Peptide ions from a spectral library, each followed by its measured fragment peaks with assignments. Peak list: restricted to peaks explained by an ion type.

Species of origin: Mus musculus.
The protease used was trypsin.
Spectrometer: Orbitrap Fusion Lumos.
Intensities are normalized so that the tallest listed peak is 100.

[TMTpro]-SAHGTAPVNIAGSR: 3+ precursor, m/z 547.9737
110.072 ... 100 imm(H)
158.094 ... 8 y1-NH3
169.134 ... 14 internal PV-CO
175.120 ... 28 y1
197.130 ... 6 internal PV
200.140 ... 14 internal NI-CO
228.135 ... 11 internal NI
299.172 ... 5 internal NIA
300.677 ... 40 b3(2+)
302.146 ... 9 y3-NH3
305.216 ... 54 whole tag
311.172 ... 16 internal PVN
329.187 ... 35 b4(2+)
370.707 ... 32 b5-H2O(2+)
379.710 ... 14 b5(2+)
390.213 ... 13 y4
392.246 ... 26 b1
406.226 ... 9 b6-H2O(2+)
415.230 ... 6 b6(2+)
435.288 ... 10 a2
463.285 ... 59 b2
503.296 ... 5 y5
572.349 ... 5 a3
617.338 ... 30 y6
716.414 ... 13 y7
758.417 ... 5 b5
813.461 ... 57 y8
884.507 ... 11 y9
985.549 ... 6 y10
1042.574 ... 17 y11
Assignment confidence: 0.99

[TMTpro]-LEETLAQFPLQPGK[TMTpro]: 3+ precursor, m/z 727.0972
101.071 ... 19 imm(Q)
102.056 ... 2 imm(E)
120.081 ... 27 imm(F)
183.150 ... 21 internal PL-CO
200.104 ... 7 internal AQ
211.145 ... 15 internal PL
217.136 ... 3 internal FP-CO
242.152 ... 3 internal LQ
245.130 ... 4 internal FP
303.202 ... 8 y3(2+)
305.217 ... 7 whole tag
339.205 ... 17 internal PLQ
390.308 ... 3 a1
418.300 ... 11 b1
451.324 ... 16 y1
486.276 ... 3 internal QFPL
508.344 ... 21 y2
547.343 ... 12 b2
605.397 ... 100 y3
648.394 ... 2 a3
676.386 ... 22 b3
715.442 ... 4 y4-H2O
716.430 ... 13 y4-NH3
749.444 ... 3 a4
759.425 ... 26 b4-H2O
777.435 ... 57 b4
862.526 ... 5 a5
872.512 ... 6 b5-H2O
890.521 ... 28 b5
943.595 ... 9 y6
961.556 ... 32 b6
1061.625 ... 3 a7
1089.615 ... 22 b7
Assignment confidence: 0.99

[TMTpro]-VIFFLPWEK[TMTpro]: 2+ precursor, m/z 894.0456
120.081 ... 7 imm(F)
233.164 ... 2 internal IF-CO
256.146 ... 5 internal PW-CO
261.160 ... 9 internal IF
267.152 ... 2 internal FF-CO
284.142 ... 6 internal PW
295.148 ... 2 internal FF
305.216 ... 30 whole tag
376.290 ... 37 a1
404.285 ... 95 b1
408.231 ... 8 internal IFF
413.183 ... 7 internal PWE
451.322 ... 31 y1
489.377 ... 6 a2
517.370 ... 54 b2
562.354 ... 4 y2-H2O
580.365 ... 25 y2
636.443 ... 12 a3
664.438 ... 72 b3
766.445 ... 14 y3
783.513 ... 28 a4
811.507 ... 71 b4
845.486 ... 4 y4-H2O
863.498 ... 100 y4
924.591 ... 28 b5
976.579 ... 12 y5
1123.656 ... 4 y6
1270.728 ... 2 y7
1383.814 ... 2 y8
Assignment confidence: 0.99